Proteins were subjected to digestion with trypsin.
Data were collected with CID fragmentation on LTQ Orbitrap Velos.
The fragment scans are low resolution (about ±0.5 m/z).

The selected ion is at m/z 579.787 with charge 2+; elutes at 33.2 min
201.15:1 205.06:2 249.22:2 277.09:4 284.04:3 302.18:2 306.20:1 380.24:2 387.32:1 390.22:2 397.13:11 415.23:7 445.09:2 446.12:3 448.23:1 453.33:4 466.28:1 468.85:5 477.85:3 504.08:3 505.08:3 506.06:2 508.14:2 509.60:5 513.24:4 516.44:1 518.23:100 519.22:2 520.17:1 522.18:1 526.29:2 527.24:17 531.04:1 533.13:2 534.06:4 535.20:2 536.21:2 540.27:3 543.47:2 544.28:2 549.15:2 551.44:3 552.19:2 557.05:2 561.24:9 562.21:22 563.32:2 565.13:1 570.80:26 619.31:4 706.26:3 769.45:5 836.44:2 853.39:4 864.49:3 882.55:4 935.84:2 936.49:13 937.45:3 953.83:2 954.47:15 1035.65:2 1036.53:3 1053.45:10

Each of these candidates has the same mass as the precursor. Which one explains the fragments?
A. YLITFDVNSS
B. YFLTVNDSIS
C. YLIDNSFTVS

Selected: C, YLIDNSFTVS. Tally of matched b and y ions: 5 for A, 4 for B and 14 for C.

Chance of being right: 99%
Fragment annotation:
249.22: a2
277.09: b2
453.33: y4
505.08: b4
540.27: y5
570.80: precursor-H2O++
619.31: b5
706.26: b6
769.45: y7
853.39: b7
864.49: y8-H2O
882.55: y8
936.49: b8-H2O
954.47: b8
1036.53: b9-NH3
1053.45: b9